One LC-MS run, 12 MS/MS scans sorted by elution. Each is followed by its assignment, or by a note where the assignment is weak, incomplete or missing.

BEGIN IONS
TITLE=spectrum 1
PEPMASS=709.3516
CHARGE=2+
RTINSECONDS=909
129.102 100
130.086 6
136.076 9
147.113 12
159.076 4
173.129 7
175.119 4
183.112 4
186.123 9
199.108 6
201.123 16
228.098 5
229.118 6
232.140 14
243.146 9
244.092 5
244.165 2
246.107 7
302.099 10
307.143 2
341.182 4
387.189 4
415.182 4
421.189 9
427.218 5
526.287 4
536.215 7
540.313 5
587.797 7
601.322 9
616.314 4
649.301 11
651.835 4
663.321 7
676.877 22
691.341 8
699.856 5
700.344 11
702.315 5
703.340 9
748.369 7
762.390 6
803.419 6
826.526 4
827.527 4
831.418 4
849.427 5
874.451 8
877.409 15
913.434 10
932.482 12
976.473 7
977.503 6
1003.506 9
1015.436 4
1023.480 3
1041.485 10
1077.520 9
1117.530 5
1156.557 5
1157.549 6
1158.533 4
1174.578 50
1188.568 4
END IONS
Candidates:
1. ADDLATKELNN[+0.9840]GR	favoured, 80%
2. anything else	outside chance, 20%
Measured neutral mass: 1416.689 Da
Fragment annotation:
  232.140 y2+
  932.482 y8+
  700.344 precursor-H2O++
  302.099 b3+
  1003.506 y9+
  703.340 y6+
  616.314 y11++
  159.076 a2+
  415.182 b4+
  831.418 y7+
  387.189 a4+
  175.119 y1+

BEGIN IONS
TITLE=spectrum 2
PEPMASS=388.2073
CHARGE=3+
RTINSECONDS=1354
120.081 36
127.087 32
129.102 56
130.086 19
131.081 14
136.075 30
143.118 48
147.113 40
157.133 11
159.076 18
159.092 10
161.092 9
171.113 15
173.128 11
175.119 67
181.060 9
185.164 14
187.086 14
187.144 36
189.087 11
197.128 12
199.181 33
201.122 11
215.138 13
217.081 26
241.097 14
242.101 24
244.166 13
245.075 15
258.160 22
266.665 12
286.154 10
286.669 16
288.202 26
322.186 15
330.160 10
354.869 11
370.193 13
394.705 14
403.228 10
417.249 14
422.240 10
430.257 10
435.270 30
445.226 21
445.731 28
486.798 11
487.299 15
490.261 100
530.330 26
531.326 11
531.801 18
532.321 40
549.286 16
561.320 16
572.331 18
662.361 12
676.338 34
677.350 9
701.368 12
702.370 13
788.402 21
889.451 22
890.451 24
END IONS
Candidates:
1. TGITSEHLFR with an M+2 precursor	secure, 99%
Modifications: none; Elemental formula: C51H81N15O16; Backbone bonds with an ion: 8 of 9; Measured neutral mass: 1161.600 Da (M+2 peak)
Fragment annotation:
  175.119 y1+
  120.081 immonium F
  435.270 y3+
  445.731 y7++ 13C
  890.451 y7+ 13C
  889.451 y7+
  788.402 y6+
  445.226 y7++
  572.331 y4+
  159.076 b2+
  286.669 y4++
  322.186 y2+
  394.705 y6++
  131.081 a2+
  702.370 y5+ 13C
  244.166 a3+
  701.368 y5+

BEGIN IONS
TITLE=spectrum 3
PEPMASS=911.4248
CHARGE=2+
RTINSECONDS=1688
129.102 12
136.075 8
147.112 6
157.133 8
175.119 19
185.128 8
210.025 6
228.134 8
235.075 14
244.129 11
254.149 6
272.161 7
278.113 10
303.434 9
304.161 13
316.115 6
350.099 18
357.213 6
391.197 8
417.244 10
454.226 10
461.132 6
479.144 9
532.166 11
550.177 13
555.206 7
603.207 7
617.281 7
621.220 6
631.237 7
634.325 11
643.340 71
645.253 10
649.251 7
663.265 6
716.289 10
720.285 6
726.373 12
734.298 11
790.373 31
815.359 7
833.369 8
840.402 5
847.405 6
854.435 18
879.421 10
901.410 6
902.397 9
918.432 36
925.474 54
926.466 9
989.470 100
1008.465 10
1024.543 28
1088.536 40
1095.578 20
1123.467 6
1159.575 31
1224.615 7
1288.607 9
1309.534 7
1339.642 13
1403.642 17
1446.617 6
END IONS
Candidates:
1. ALSMDEAIAQM[+15.9949]PEIER with an M+2 precursor	probable, 90%
Modifications: oxidation on M11; Elemental formula: C75H126N20O28S2; Backbone bonds with an ion: 9 of 15; Measured neutral mass: 1820.835 Da (M+2 peak)
Fragment annotation:
  989.470 y8+
  643.340 y5+
  925.474 y8-CH4SO+
  918.432 y7+
  790.373 y6+
  175.119 y1+
  854.435 y7-CH4SO+
  304.161 y2+
  726.373 y6-CH4SO+
  417.244 y3+
  157.133 a2+
  185.128 b2+
  272.161 b3+
  316.115 DEA internal
  254.149 b3-H2O+

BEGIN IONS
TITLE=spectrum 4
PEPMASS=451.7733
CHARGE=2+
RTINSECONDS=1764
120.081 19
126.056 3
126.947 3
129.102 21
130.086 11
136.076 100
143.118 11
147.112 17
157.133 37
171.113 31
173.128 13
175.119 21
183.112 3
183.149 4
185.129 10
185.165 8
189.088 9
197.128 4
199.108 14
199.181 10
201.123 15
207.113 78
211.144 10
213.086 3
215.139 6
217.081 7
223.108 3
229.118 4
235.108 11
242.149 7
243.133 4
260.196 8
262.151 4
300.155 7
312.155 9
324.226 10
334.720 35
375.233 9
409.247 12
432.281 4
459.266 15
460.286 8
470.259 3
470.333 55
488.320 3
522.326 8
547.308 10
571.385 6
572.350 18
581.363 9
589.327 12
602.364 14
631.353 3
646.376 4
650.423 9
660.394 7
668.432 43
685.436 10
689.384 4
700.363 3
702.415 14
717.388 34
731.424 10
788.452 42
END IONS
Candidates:
1. IGAIDLATK with an M+1 precursor	secure, 99%
Modifications: none; Elemental formula: C40H72N10O13; Backbone bonds with an ion: 6 of 8; Measured neutral mass: 901.532 Da (M+1 peak)
Fragment annotation:
  788.452 y8+
  171.113 b2+
  129.102 y1-H2O+
  147.112 y1+
  130.086 y1-NH3+
  143.118 a2+
  731.424 y7+
  547.308 y5+
  660.394 y6+
  242.149 b3+
  432.281 y4+
  470.259 b5+

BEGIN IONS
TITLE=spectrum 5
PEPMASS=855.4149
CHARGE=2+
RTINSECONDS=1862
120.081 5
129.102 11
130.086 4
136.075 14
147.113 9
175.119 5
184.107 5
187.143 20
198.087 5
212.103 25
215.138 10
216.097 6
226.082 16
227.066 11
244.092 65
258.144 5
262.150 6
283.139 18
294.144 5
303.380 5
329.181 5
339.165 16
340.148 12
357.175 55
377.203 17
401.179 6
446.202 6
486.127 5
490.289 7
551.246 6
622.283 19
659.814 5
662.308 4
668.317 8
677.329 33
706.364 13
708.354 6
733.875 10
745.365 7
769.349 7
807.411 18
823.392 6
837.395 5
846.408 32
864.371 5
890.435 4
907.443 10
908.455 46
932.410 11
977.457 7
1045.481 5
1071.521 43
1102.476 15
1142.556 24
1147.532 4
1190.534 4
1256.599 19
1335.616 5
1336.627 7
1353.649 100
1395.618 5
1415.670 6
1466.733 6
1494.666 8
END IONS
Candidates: no reliable match
Measured neutral mass: 1708.815 Da

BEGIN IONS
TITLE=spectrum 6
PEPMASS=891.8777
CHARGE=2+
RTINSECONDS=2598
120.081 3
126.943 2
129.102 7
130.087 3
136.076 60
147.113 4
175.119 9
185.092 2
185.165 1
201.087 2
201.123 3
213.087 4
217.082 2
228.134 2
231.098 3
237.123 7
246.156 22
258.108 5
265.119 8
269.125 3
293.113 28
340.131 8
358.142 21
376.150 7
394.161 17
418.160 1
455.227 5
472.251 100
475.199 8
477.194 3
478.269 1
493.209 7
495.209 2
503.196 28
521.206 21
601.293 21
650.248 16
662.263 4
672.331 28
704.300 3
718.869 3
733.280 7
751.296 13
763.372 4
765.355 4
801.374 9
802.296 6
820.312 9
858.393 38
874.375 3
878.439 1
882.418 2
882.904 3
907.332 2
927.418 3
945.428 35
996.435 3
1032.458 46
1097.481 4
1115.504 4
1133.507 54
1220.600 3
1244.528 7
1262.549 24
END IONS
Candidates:
1. C[+39.9949]LTYETSSGEAEPEAR	favoured, 70%
2. anything else	outside chance, 30%
Measured neutral mass: 1781.741 Da
Fragment annotation:
  472.251 y4+
  136.076 immonium Y
  1133.507 y11+
  1032.458 y10+
  858.393 y8+
  945.428 y9+
  672.331 y6+
  503.196 b4-H2O+
  293.113 YE internal
  1262.549 y12+
  246.156 y2+
  601.293 y5+
  521.206 b4+
  358.142 b3+
  394.161 TYE internal
  650.248 b5+
  751.296 b6+
  175.119 y1+
  801.374 y7+
  820.312 b7-H2O+
  340.131 b3-H2O+
  265.119 TY internal
  237.123 TY-CO internal
  733.280 b6-H2O+
  1244.528 y12-H2O+
  376.150 TYE-H2O internal
  493.209 a4+
  258.108 GEA internal
  455.227 y4-NH3+
  213.087 ET-H2O internal
  1115.504 y11-H2O+
  231.098 ET internal
  704.300 y13-H2O++
  927.418 y9-H2O+
  201.087 EA internal
  495.209 TYET internal

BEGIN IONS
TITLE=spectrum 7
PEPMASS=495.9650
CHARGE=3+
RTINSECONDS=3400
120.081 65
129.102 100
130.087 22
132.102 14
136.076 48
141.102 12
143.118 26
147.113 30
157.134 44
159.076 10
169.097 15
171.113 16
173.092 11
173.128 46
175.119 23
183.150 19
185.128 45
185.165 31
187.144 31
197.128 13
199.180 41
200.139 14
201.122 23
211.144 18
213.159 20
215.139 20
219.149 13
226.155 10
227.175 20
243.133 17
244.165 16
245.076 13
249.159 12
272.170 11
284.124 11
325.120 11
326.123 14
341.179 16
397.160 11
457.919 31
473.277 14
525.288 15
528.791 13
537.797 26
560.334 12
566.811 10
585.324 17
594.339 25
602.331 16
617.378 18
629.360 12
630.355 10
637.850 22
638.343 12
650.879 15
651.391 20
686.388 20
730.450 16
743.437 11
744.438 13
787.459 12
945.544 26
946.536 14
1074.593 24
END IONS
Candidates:
1. LKDEVINLQATLK with an M+1 precursor	uncertain, 60%
2. anything else	uncertain, 40%
Measured neutral mass: 1484.873 Da (M+1 peak)
Fragment annotation:
  129.102 y1-H2O+
  147.113 y1+
  130.087 y1-NH3+
  686.388 y12++
  585.324 b5+
  560.334 y5+
  787.459 y7+

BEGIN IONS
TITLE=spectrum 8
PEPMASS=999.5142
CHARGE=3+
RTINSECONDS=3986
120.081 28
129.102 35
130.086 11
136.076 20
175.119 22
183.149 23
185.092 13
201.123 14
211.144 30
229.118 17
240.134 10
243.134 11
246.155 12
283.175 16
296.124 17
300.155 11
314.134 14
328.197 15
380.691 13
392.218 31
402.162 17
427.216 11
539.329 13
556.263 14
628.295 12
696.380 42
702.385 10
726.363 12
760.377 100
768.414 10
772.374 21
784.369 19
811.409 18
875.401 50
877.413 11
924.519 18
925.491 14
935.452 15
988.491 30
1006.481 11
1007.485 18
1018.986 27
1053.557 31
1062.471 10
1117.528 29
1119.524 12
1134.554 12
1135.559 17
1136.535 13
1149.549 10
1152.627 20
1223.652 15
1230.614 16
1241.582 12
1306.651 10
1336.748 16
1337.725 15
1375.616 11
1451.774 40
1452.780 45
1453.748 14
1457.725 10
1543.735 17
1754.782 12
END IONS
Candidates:
1. KAGAPLTEGVEVALDPSELELDPAAM[+15.9949]QAR with an M+2 precursor	secure, 98%
Modifications: oxidation on M26; Elemental formula: C128H212N34O46S; Backbone bonds with an ion: 14 of 28; Protein's organism: Stylophora pistillata; Measured neutral mass: 2995.521 Da (M+2 peak)
Fragment annotation:
  760.377 y7+
  875.401 y8+
  1452.780 b15+ 13C
  696.380 y7-CH4SO+
  1451.774 b15+
  1053.557 b11+
  988.491 y9+
  211.144 PL internal
  1117.528 y10+
  120.081 b3-H2O++
  183.149 PL-CO internal
  175.119 y1+
  772.374 y14++
  1152.627 b12+
  811.409 y8-CH4SO+
  924.519 b10+
  296.124 PSE-H2O internal
  1543.735 y14+
  229.118 VE internal
  1336.748 b14+
  1230.614 y11+
  328.197 b4+
  1223.652 b13+
  314.134 PSE internal
  201.123 VE-CO internal
  556.263 PSELE internal
  380.691 y7++
  185.092 PS internal
  246.155 y2+
  243.134 EL internal
  300.155 EVA internal
  427.216 PSEL internal
  240.134 b3-NH3+

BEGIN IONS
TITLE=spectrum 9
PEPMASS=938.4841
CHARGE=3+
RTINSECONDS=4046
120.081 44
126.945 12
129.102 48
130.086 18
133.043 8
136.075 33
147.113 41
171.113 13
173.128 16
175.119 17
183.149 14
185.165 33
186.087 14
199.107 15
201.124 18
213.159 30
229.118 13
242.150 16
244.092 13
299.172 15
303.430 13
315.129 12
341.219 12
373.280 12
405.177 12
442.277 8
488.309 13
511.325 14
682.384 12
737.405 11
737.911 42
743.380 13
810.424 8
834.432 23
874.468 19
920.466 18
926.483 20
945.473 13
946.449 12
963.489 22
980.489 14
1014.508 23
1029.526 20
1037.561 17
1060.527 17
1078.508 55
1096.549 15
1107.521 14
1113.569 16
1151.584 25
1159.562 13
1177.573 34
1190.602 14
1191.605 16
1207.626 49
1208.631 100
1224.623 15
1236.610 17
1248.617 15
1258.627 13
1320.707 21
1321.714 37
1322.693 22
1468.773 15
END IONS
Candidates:
1. VLQGLEDPEKVLDQAVDEM[+15.9949]QADLIK with an M+1 precursor	secure, 99%
Modifications: oxidation on M19; Elemental formula: C121H202N30O44S; Backbone bonds with an ion: 14 of 24; Measured neutral mass: 2812.430 Da (M+1 peak)
Fragment annotation:
  1208.631 b11+
  1078.508 y9+
  129.102 y1-H2O+
  147.113 y1+
  1321.714 b12+
  1177.573 y10+
  185.165 a2+
  213.159 b2+
  834.432 y7+
  1014.508 y9-CH4SO+
  963.489 y8+
  1029.526 y18++
  201.124 LD-CO internal
  130.086 y1-NH3+
  1236.610 y22++
  1191.605 b11-NH3+
  242.150 LQ internal
  299.172 LQG internal
  1248.617 y11+
  511.325 b5+
  186.087 QG internal
  229.118 LD internal
  244.092 DQ internal
  1159.562 y10-H2O+
  171.113 GL internal
  945.473 y8-H2O+
  488.309 y4+
  946.449 y8-NH3+
  315.129 DQA internal
  341.219 b3+
  373.280 y3+

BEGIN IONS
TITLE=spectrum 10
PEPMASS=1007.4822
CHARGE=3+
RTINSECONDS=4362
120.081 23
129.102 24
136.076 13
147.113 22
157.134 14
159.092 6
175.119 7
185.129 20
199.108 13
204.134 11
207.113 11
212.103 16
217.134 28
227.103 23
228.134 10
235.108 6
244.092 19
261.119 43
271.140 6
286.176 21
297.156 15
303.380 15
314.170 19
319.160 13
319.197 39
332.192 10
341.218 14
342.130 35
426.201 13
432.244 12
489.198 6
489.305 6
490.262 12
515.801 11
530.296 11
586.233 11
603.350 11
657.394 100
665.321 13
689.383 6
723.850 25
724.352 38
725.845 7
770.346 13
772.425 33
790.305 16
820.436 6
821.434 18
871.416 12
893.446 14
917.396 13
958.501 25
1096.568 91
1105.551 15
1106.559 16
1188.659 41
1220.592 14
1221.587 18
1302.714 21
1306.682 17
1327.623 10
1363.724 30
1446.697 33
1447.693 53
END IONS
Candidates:
1. ALTPAQEC[+57.0215]IAGTGGPFPEDFWDPAGITAK with an M+3 precursor	favoured, 80%
2. ALTPAQ[+0.9840]EC[+57.0215]IAGTGGPFPEDFWDPAGITAK with an M+2 precursor	outside chance, 10%
Measured neutral mass: 3019.425 Da (M+3 peak)
Fragment annotation, taking the likeliest candidate:
  657.394 y7+
  1447.693 y13+ 13C
  319.197 y3+
  724.352 y13++ 13C
  342.130 PED internal
  772.425 y8+
  1446.697 y13+
  723.850 y13++
  958.501 y9+
  129.102 y1-H2O+
  120.081 immonium F
  147.113 y1+
  286.176 b3+
  185.129 b2+
  1221.587 y11+ 13C
  212.103 GGP internal
  790.305 PEDFWD internal
  297.156 PAQ internal
  1220.592 y11+
  157.134 a2+
  426.201 PAQE internal
  586.233 PAQEC[+57.0215] internal
  1327.623 b14+
  489.198 FPED internal
  159.092 immonium W
  489.305 y5+

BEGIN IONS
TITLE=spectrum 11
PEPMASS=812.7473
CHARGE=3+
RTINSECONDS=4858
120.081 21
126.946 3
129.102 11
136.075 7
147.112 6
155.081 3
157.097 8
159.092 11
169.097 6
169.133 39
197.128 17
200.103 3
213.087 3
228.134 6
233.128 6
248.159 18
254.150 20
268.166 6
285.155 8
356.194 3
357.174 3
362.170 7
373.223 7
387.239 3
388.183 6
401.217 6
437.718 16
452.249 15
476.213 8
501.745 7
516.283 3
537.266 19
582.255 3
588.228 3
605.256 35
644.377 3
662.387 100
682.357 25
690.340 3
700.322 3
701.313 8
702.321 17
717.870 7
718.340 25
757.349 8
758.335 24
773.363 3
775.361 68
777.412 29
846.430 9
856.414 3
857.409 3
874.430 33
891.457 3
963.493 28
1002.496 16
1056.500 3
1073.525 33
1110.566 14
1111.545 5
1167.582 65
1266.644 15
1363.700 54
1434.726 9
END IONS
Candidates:
1. AFE[+14.0157]NELGVQAPVGFWDPLGFTK	uncertain, 45%
2. anything else	uncertain, 55%
Measured neutral mass: 2435.220 Da
Fragment annotation:
  662.387 y6+
  775.361 b7+
  1167.582 y10+
  1363.700 y12+
  169.133 PV-CO internal
  605.256 b5+
  874.430 b8+
  1073.525 b10+
  777.412 y7+
  963.493 y8+
  682.357 y12++
  718.340 b6+
  758.335 b7-NH3+
  120.081 immonium F
  254.150 PVG internal
  248.159 y2+
  197.128 PV internal
  702.321 PVGFWD internal
  1002.496 b9+
  1266.644 y11+
  452.249 y4+
  1110.566 y9+
  129.102 y1-H2O+
  159.092 immonium W
  846.430 a8+
  1434.726 y13+
  285.155 GVQ internal
  476.213 b4+
  757.349 b7-H2O+
  701.313 b6-NH3+
  157.097 GV internal
  362.170 b3+
  717.870 y13++
  401.217 PVGF internal
  228.134 VQ internal
  147.112 y1+
  268.166 APV internal
  169.097 AP internal
  644.377 y6-H2O+
  516.283 PLGFT internal
  1056.500 b10-NH3+
  700.322 b6-H2O+
  356.194 GVQA internal
  357.174 NEL internal
  857.409 b8-NH3+
  213.087 DP internal
  200.103 QA internal
  856.414 b8-H2O+
  588.228 b5-NH3+

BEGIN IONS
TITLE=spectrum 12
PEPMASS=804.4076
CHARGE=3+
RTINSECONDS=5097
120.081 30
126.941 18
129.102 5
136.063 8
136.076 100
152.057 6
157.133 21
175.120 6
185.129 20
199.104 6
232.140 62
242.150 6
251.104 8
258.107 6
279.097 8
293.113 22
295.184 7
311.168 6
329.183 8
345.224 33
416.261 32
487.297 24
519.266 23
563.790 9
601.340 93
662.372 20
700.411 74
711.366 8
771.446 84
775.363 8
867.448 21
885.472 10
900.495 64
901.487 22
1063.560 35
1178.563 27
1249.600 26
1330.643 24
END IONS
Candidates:
1. AIGSVDSNGVTSAADYEAVNAALGR with an M+3 precursor	favoured, 70%
2. AIGSVDSN[+0.9840]GVTSAADYEAVNAALGR with an M+2 precursor	outside chance, 20%
Measured neutral mass: 2410.201 Da (M+3 peak)
Fragment annotation, taking the likeliest candidate:
  136.076 immonium Y
  601.340 y6+
  771.446 y8+
  700.411 y7+
  900.495 y9+
  232.140 y2+
  1063.560 y10+
  345.224 y3+
  416.261 y4+
  1178.563 y11+
  1249.600 y12+
  487.297 y5+
  293.113 YE internal
  157.133 a2+
  185.129 b2+
  329.183 b4+
  279.097 DY internal
  251.104 DY-CO internal
  311.168 b4-H2O+
  258.107 AAD internal
  175.120 y1+
  242.150 b3+

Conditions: The enzyme used for digestion was trypsin. Fragmentation type: HCD.